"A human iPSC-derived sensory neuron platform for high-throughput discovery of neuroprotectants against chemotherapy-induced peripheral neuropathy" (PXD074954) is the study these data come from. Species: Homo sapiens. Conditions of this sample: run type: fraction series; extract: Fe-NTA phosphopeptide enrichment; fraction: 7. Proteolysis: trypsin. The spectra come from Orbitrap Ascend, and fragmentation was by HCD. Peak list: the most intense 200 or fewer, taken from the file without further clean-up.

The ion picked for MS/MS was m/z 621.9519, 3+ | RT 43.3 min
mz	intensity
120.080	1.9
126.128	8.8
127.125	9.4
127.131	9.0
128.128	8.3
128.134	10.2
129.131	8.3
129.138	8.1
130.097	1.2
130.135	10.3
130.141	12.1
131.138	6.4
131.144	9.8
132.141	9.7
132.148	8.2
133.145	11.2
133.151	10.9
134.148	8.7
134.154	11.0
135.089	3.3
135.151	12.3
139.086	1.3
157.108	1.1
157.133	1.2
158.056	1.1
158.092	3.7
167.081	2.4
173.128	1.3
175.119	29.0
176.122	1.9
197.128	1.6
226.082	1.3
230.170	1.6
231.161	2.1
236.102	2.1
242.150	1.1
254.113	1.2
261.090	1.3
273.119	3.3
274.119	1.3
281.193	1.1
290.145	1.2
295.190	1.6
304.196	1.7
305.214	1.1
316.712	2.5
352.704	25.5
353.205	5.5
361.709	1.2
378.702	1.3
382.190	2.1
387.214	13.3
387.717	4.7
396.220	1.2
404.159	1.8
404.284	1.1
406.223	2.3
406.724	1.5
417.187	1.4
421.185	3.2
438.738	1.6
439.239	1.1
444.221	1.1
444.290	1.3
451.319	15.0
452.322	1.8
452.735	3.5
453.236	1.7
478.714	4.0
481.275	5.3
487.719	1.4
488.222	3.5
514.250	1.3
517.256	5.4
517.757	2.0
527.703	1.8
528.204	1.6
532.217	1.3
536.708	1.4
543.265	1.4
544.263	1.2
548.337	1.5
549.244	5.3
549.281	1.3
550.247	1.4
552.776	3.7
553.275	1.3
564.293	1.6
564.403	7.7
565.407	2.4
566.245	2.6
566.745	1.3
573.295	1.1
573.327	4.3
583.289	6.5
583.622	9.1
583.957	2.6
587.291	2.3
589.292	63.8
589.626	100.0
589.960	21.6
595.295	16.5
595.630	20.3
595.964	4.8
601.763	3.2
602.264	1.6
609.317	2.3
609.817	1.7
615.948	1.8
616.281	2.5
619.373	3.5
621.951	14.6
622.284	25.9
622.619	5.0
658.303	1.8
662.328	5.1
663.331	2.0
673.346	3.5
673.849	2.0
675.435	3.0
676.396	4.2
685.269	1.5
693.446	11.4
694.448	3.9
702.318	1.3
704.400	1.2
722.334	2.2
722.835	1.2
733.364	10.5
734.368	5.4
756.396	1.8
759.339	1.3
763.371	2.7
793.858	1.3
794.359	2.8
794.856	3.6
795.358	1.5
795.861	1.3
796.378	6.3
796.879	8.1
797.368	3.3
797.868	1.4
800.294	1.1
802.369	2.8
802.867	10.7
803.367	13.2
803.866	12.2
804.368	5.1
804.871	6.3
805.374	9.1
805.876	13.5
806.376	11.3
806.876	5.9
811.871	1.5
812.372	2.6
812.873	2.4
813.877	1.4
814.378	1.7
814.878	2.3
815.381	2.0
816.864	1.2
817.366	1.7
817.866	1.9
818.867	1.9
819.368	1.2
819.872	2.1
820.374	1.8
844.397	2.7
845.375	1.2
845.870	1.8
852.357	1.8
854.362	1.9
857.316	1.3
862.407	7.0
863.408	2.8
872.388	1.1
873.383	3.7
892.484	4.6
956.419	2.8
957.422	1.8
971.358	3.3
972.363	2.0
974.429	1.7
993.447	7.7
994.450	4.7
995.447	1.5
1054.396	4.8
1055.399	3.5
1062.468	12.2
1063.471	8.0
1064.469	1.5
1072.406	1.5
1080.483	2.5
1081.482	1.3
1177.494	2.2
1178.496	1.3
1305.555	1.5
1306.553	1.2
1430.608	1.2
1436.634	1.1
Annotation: precursor-H3PO4 3+ iso1 = 589.626, precursor-H3PO4 3+ = 589.292, y1 = 175.119, precursor 3+ iso1 = 622.284, b3 2+ = 352.704, precursor-H3PO4 3+ iso2 = 589.960, precursor 3+ = 621.951, b4-H3PO4 2+ = 387.214, reporter = 135.151, y9-H3PO4 = 1062.468, reporter = 130.141, reporter = 133.145, reporter = 134.154, reporter = 133.151, y6 = 733.364, reporter = 130.135, reporter = 128.134, reporter = 131.144, reporter = 132.141, reporter = 127.125, reporter = 127.131, reporter = 126.128, reporter = 134.148, reporter = 129.131, reporter = 128.128, reporter = 132.148, b11-H3PO4 2+ iso1 = 796.879, reporter = 129.138, y9-H3PO4 iso1 = 1063.471, y8 = 993.447, y7 = 862.407, reporter = 131.138, b11-H3PO4 2+ = 796.378, b3 2+ iso1 = 353.205, y6 iso1 = 734.368, b6-H3PO4 2+ = 517.256, y4 = 549.244, y5 = 662.328, precursor 3+ iso2 = 622.619, b4-H3PO4 2+ iso1 = 387.717, y8 iso1 = 994.450, y1-NH3 = 158.092, b7-H3PO4 2+ = 552.776, b5-H3PO4 2+ = 452.735, b9-H3PO4 2+ = 673.346, y8-H2O 2+ = 488.222, y2-NH3 = 273.119, b7 2+ = 601.763, y3 = 421.185, y7 iso1 = 863.408, y7-H2O = 844.397, b6 2+ = 566.245, precursor-NH3 3+ = 616.281, b8-H3PO4 2+ = 609.317, y10-H3PO4 = 1177.494, b9 2+ = 722.334, b1 2+ = 231.161, y5 iso1 = 663.331, b9-H3PO4 2+ iso1 = 673.849, b6-H3PO4 2+ iso1 = 517.757, y1 iso1 = 176.122, precursor-H2O 3+ = 615.948, b11 2+ iso1 = 845.870, y3-NH3 = 404.159, b8 2+ = 658.303, b8-H3PO4 2+ iso1 = 609.817, b5-H3PO4 2+ iso1 = 453.236, b7 2+ iso1 = 602.264, b2 2+ = 295.190, y11-H3PO4 = 1305.555, y9-H3PO4 iso2 = 1064.469, y8 iso2 = 995.447, y4 iso1 = 550.247, y4-NH3 = 532.217, y10-H3PO4 iso1 = 1178.496, b6 2+ iso1 = 566.745, y2-NH3 iso1 = 274.119, b7-H3PO4 2+ iso1 = 553.275, int(ME) = 261.090, y2 = 290.145, b3 = 704.400, b11 2+ = 845.375, b9 2+ iso1 = 722.835, y11-H3PO4 iso1 = 1306.553, cleaved tag = 305.214, int(LQ) = 242.150, y1-H2O = 157.108
Candidate: (tmtpro)-RQDS(ph)MEALQMDR
Confidence: 99%
PTMs: a TMTpro tag on the N-terminus and phosphorylation on S4 | Elemental formula: C65[13C]7H124N21[15N]2O28PS2 | Bond coverage: 11 of 11 | Taxon: Homo sapiens | Order taken from the database: none